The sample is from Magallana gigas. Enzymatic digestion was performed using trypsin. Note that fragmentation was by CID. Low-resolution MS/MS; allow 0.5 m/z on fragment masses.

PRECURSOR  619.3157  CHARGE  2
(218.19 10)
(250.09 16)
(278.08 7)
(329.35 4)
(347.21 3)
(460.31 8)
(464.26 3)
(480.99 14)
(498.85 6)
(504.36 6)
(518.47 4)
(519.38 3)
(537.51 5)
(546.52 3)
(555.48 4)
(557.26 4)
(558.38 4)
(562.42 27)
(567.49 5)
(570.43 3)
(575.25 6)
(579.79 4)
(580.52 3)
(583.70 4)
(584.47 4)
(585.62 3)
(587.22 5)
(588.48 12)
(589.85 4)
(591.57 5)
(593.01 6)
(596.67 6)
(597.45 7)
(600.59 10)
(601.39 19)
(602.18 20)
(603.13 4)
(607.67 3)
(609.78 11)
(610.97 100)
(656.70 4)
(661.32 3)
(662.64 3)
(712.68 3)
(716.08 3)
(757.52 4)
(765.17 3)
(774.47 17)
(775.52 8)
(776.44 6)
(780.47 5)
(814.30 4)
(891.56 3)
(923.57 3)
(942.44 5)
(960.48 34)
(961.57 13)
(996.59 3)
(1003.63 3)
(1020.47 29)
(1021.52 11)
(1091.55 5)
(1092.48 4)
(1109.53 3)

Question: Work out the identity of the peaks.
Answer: 218.19 -> y2 +AK, 347.21 -> y3 +E, 460.31 -> y4 +L, 588.48 -> y5 +K, 774.47 -> y6 +W, 960.48 -> y8 +GE, 480.99 -> y8^2+, 562.42 -> y9^2+ +Y, 278.08 -> b2 +NY, 464.26 -> b4 +GE, 891.56 -> b7 +WKL, 1020.47 -> b8 +E, 1091.55 -> b9 +A, 570.43 -> y5-H2O, 757.52 -> y6-NH3, 942.44 -> y8-H2O, 250.09 -> a2, 775.52 -> y6 M+1, 961.57 -> y8 M+1, 1021.52 -> b8 M+1, 1092.48 -> b9 M+1

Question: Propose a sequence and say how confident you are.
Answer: NYGEWKLEAK 99%

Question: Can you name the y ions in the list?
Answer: y2, y3, y4, y5, y6, y8 and y9.

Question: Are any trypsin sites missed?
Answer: 1 in total, after K6.